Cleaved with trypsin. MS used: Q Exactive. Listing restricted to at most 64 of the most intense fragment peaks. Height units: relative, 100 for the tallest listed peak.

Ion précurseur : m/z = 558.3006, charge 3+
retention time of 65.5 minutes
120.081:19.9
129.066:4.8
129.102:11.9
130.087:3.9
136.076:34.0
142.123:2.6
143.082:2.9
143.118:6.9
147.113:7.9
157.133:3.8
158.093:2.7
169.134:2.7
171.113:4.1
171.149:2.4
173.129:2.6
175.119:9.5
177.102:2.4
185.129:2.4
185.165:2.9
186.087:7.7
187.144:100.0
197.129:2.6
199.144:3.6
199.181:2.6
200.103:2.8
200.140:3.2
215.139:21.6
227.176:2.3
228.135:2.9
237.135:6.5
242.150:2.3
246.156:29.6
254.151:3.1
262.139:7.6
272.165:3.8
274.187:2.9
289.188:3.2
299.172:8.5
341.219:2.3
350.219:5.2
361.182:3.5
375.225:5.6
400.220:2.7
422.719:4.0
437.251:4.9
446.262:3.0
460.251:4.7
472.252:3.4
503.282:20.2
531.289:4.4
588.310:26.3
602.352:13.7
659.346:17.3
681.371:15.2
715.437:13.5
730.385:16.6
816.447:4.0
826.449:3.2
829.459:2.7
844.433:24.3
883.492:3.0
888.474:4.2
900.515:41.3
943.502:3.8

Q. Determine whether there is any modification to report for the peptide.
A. No, none.

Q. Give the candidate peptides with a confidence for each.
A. VHISPFYVAAGAVDAR 0.99

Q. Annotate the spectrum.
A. 120.081 imm. F; 136.076 imm. Y; 158.093 y1-NH3; 175.119 y1; 200.103 internal AAG; 228.135 internal GAV; 237.135 b2; 242.150 internal VAA; 246.156 y2; 299.172 internal VAAG; 350.219 b3; 361.182 y3; 422.719 b7++; 437.251 b4; 460.251 y4; 472.252 b8++; 531.289 y5; 588.310 y6; 659.346 y7; 681.371 b6; 730.385 y8; 829.459 y9; 844.433 b7; 943.502 b8

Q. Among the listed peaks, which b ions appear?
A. b2, b3, b4, b6, b7 and b8.

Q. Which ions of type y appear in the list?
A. y1, y2, y3, y4, y5, y6, y7, y8 and y9.

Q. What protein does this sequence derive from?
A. Conserved domain protein (MXAN_2605, Q1D949), residues 191 to 206.